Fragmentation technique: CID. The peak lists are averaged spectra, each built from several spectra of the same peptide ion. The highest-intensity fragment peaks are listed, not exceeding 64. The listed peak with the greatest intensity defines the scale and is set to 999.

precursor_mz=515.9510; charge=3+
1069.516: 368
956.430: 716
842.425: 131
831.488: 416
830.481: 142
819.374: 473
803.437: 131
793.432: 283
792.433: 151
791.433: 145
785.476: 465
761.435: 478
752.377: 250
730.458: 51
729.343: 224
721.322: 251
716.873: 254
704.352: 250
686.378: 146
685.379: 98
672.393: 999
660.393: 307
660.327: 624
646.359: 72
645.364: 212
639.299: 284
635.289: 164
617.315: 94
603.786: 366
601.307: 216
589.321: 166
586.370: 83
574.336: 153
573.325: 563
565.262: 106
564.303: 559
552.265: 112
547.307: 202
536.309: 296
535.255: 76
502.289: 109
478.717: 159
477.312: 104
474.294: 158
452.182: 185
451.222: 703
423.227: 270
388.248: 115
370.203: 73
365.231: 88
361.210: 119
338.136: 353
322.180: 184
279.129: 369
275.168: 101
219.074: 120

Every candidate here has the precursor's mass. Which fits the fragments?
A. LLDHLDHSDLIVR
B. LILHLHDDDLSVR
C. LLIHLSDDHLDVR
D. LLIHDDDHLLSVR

Candidate B: LILHLHDDDLSVR. Matches among the b and y ions: 3 for A, 13 for B, 11 for C and 9 for D.

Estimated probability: 99%
Explained peaks: 361.210 -> y3 | 474.294 -> y4 | 477.312 -> b4 | 478.717 -> y8++ | 535.255 -> y9++ | 589.321 -> y5 | 603.786 -> y10++ | 660.327 -> y11++ | 704.352 -> y6 | 716.873 -> y12++ | 819.374 -> y7 | 956.430 -> y8 | 1069.516 -> y9